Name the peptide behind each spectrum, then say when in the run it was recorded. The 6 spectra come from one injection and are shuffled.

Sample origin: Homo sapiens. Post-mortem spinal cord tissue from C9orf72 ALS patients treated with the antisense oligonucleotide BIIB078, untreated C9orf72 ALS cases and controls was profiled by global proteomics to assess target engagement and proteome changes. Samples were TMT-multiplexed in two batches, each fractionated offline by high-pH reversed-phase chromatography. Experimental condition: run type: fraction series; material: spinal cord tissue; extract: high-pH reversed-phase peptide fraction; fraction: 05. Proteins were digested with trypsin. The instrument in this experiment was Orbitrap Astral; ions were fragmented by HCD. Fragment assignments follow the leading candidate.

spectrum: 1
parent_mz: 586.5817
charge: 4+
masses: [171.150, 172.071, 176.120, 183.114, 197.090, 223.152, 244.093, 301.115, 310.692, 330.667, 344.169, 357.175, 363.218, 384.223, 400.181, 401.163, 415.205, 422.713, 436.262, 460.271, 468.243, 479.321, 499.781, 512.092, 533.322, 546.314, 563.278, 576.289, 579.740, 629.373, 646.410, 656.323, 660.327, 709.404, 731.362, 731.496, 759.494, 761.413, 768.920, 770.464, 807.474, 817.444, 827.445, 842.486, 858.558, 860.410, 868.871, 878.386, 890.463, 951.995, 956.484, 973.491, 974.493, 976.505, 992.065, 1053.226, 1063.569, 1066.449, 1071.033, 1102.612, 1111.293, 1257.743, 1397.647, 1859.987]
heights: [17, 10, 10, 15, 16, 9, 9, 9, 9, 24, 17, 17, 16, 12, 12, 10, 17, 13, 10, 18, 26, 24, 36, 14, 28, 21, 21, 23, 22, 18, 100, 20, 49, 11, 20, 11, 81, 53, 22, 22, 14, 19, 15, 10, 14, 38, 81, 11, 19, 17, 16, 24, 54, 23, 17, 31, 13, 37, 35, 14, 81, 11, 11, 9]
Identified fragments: 563.278 = y4, 660.327 = y5, 330.667 = y5++, 731.362 = y6, 860.410 = y7, 973.491 = y8, 533.322 = b2, 646.410 = b3, 759.494 = b4, 858.558 = b5, 1257.743 = b9, 344.169 = y2-NH3, 415.205 = y3-NH3, 656.323 = y11-H2O++, 731.496 = a4, 301.115 = int GNE, 357.175 = int NEI, 400.181 = int VGNE
Interpretation: (+304.21)-DILIVVGNEIIEAPMAWR (firm, 99%)
Recorded at 16.8 min

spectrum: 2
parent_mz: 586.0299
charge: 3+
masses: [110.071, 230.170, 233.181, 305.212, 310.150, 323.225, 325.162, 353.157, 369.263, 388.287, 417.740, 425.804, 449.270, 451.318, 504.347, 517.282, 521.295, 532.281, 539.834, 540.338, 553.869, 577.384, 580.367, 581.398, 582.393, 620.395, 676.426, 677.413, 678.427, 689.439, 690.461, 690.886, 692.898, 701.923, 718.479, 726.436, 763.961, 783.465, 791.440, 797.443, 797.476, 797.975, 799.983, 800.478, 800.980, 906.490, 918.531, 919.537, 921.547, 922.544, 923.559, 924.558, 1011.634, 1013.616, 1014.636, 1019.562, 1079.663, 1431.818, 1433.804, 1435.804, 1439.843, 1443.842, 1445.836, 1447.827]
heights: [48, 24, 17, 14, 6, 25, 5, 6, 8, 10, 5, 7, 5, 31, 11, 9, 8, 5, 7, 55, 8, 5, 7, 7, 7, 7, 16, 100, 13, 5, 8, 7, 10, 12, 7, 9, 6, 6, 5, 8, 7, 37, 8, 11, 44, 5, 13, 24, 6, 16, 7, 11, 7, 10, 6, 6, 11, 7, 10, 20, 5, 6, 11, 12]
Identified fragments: 451.318 = y1, 580.367 = y2, 677.413 = y3, 906.490 = y6, 1019.562 = y7, 369.263 = b1++, 425.804 = b2++, 1079.663 = b5, 540.338 = b5++, 305.212 = whole tag
Interpretation: (+304.21)-K(+304.21)LGGDPEK(+304.21) (good, 95%)
Recorded at 2.5 min

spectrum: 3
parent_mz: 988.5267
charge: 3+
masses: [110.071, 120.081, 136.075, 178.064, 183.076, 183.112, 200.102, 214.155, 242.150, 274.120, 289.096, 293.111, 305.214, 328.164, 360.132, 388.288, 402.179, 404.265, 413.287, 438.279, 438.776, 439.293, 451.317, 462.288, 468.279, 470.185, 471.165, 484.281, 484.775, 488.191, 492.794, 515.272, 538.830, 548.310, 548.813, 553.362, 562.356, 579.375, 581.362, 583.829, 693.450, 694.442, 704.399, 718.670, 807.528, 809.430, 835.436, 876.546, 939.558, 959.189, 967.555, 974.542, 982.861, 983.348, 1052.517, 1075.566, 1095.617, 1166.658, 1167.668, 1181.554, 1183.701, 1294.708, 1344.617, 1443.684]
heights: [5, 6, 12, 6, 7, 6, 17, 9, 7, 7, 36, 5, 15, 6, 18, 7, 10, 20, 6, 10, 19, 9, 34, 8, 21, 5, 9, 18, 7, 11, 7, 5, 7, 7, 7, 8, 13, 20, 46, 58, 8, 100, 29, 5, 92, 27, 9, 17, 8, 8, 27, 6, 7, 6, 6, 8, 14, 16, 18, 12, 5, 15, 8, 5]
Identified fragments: 451.317 = y1, 579.375 = y2, 809.430 = y4, 1052.517 = y6, 1181.554 = y7, 1344.617 = y8, 1443.684 = y9, 835.436 = y11++, 468.279 = b1, 581.362 = b2, 694.442 = b3, 807.528 = b4, 967.555 = b5, 1095.617 = b6, 1166.658 = b7, 1294.708 = b8, 562.356 = y2-NH3, 553.362 = a2, 939.558 = a5, 982.861 = parent-NH3+++, 200.102 = int QA, 214.155 = int QL-CO, 242.150 = int QL, 274.120 = int LC(+57.02), 289.096 = int C(+57.02)Q, 293.111 = int YE, 360.132 = int C(+57.02)QA, 402.179 = int LC(+57.02)Q, 488.191 = int C(+57.02)QAQ, 136.075 = imm. Y, 305.214 = whole tag, 1167.668 = b7 iso1
Interpretation: (+304.21)-YLLLC(+57.02)QAQLLVYENEDDQK(+304.21) (firm, 99%)
Recorded at 14.5 min

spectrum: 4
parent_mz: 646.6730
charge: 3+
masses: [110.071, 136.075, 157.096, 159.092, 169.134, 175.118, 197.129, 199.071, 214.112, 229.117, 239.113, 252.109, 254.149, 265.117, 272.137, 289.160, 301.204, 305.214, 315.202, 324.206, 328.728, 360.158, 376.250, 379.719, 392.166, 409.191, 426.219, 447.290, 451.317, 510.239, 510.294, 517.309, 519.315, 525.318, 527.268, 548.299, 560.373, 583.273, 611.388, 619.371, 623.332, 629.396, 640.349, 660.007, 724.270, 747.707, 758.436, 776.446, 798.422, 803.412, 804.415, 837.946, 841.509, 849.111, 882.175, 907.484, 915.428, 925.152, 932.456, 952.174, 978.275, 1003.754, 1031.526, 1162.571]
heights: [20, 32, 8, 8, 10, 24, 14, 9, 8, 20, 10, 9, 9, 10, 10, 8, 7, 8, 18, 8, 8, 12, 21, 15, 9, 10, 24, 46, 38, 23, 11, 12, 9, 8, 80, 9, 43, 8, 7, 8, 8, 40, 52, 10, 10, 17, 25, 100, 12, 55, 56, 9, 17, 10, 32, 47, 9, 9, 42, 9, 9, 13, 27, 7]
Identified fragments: 175.118 = y1, 289.160 = y2, 426.219 = y3, 527.268 = y4, 640.349 = y5, 803.412 = y6, 932.456 = y7, 1031.526 = y8, 1162.571 = y9, 376.250 = b1, 447.290 = b2, 560.373 = b3, 776.446 = b5, 907.484 = b6, 272.137 = y2-NH3, 409.191 = y3-NH3, 510.239 = y4-NH3, 623.332 = y5-NH3, 915.428 = y7-NH3, 629.396 = b4-H2O, 758.436 = b5-H2O, 229.117 = int VE, 239.113 = int TH, 252.109 = int HN, 360.158 = int EMV, 110.071 = imm. H, 136.075 = imm. Y, 305.214 = whole tag, 804.415 = y6 iso1
Interpretation: (+304.21)-AALSEMVEYITHNR (firm, 99%)
Recorded at 12.2 min

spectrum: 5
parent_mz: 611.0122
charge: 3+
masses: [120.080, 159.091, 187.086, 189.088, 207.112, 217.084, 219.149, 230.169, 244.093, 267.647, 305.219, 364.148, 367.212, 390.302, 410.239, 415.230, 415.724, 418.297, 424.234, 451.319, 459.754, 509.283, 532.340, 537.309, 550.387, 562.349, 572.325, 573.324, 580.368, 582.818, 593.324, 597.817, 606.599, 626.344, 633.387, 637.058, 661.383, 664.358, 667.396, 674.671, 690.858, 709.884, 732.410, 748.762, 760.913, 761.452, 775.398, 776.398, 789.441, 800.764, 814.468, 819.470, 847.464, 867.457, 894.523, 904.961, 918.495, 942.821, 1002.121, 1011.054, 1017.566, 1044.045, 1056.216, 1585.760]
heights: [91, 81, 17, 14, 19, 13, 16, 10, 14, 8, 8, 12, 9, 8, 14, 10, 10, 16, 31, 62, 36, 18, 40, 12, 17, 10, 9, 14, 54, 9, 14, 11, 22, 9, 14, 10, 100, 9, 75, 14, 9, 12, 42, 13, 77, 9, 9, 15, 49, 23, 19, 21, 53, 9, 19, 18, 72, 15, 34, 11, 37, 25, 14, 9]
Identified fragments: 451.319 = y1, 580.368 = y2, 667.396 = y3, 814.468 = y4, 418.297 = b1, 532.340 = b2, 661.383 = b3, 847.464 = b4, 918.495 = b5, 1017.566 = b6, 562.349 = y2-H2O, 390.302 = a1, 633.387 = a3, 819.470 = a4, 244.093 = int NE, 364.148 = int FSE, 120.080 = imm. F, 159.091 = imm. W
Interpretation: (+304.21)-LNEWAVFSEK(+304.21) (firm, 99%)
Recorded at 11.6 min

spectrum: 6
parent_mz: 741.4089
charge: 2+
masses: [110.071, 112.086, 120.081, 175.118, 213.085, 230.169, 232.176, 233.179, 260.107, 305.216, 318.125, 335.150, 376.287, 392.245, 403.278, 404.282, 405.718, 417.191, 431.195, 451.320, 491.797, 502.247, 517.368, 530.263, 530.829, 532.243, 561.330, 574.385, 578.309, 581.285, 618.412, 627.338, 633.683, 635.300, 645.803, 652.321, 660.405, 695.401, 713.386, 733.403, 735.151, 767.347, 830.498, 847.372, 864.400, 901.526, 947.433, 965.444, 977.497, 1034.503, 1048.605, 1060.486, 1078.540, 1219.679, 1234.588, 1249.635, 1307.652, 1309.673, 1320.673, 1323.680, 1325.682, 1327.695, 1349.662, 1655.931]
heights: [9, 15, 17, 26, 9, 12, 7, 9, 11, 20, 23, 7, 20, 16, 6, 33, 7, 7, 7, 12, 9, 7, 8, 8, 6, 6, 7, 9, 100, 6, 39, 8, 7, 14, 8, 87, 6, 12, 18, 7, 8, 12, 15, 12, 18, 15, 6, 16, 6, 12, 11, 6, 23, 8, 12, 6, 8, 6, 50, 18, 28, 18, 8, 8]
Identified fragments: 175.118 = y1, 335.150 = y2, 581.285 = y4, 652.321 = y5, 767.347 = y6, 864.400 = y7, 965.444 = y8, 1078.540 = y9, 404.282 = b1, 517.368 = b2, 618.412 = b3, 830.498 = b5, 901.526 = b6, 1048.605 = b7, 318.125 = y2-NH3, 417.191 = y3-NH3, 635.300 = y5-NH3, 847.372 = y7-NH3, 947.433 = y8-H2O, 376.287 = a1, 213.085 = int PD, 260.107 = int VC(+57.02), 530.263 = int PDAFV, 112.086 = imm. R-NH3, 120.081 = imm. F
Interpretation: (+304.21)-VLTPDAFVC(+57.02)R (firm, 99%)
Recorded at 8.7 min